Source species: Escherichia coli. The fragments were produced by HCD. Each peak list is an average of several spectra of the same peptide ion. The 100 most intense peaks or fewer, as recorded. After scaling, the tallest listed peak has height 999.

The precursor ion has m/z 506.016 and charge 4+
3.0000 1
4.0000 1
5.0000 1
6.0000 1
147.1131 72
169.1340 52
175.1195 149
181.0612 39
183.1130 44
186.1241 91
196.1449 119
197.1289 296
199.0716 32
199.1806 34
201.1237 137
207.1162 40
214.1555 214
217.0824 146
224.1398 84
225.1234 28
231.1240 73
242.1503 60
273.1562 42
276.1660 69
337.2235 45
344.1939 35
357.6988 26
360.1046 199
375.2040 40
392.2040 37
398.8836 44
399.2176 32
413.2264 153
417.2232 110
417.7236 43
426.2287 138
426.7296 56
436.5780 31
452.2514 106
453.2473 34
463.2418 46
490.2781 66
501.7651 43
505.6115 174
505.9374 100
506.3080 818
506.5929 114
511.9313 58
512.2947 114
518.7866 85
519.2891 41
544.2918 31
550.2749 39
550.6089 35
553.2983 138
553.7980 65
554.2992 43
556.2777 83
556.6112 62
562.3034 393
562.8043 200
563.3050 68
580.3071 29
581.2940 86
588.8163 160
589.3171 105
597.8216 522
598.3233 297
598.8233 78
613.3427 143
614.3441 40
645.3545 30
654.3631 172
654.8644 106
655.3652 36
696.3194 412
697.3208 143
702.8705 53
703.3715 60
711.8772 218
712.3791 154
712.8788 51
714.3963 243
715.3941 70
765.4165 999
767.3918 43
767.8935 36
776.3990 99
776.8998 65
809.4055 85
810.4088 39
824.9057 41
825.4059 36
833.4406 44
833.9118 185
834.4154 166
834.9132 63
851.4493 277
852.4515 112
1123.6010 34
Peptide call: QIIDEDLASGKHTTVHTR
Confidence in the match: high
Molecular formula: C85H141N27O30 | Monoisotopic mass: 2020.0338 Da | Species: Escherichia coli | Order not shown by the fragments: Q1-I2
Fragment ions:
y1 175.12
internal-TV-H2O 183.11
internal-GK 186.12
internal-TV 201.12
y3 2+ 207.12
a2 214.16
b2-H2O 224.14
b2-NH3 225.12
b2 242.15
internal-SGK 273.16
y2 276.17
b3-H2O 337.22
internal-ASGK 344.19
y6 2+ 357.70
internal-DED 360.10
y10 3+ 375.20
y11 3+ 398.88
y11 3+ 13C 399.22
y3 413.23
y7-H2O 2+ 417.22
y7-H2O 2+ 13C 417.72
y7 2+ 426.23
y7 2+ 13C 426.73
y12 3+ 436.58
b4-H2O 452.25
b4-H2O 13C 453.25
y8 2+ 490.28
p-NH3 4+ 501.77
y4 512.29
y9 2+ 518.79
y9 2+ 13C 519.29
y10-H2O 2+ 553.30
y10-H2O 2+ 13C 553.80
y10-H2O 2+ 13C2 554.30
y15 3+ 556.28
y15 3+ 13C 556.61
y10 2+ 562.30
y10 2+ 13C 562.80
y10 2+ 13C2 563.31
b5-H2O 581.29
y11-H2O 2+ 588.82
y11-H2O 2+ 13C 589.32
y11 2+ 597.82
y11 2+ 13C 598.32
y11 2+ 13C2 598.82
y5 613.34
y5 13C 614.34
y12-H2O 2+ 645.35
y12 2+ 654.36
y12 2+ 13C 654.86
y12 2+ 13C2 655.37
b6-H2O 696.32
b6-H2O 13C 697.32
y13-H2O 2+ 702.87
y13-H2O 2+ 13C 703.37
y13 2+ 711.88
y13 2+ 13C 712.38
y13 2+ 13C2 712.88
y6 714.40
y6 13C 715.39
y14-H2O 2+ 767.39
y14-H2O 2+ 13C 767.89
y14 2+ 776.40
y14 2+ 13C 776.90
b7-H2O 809.41
b7-H2O 13C 810.41
y15-H2O 2+ 824.91
y15-H2O 2+ 13C 825.41
y7-H2O 833.44
y15 2+ 833.91
y15 2+ 13C 834.42
y15 2+ 13C2 834.91
y7 851.45
y7 13C 852.45
y10 1123.60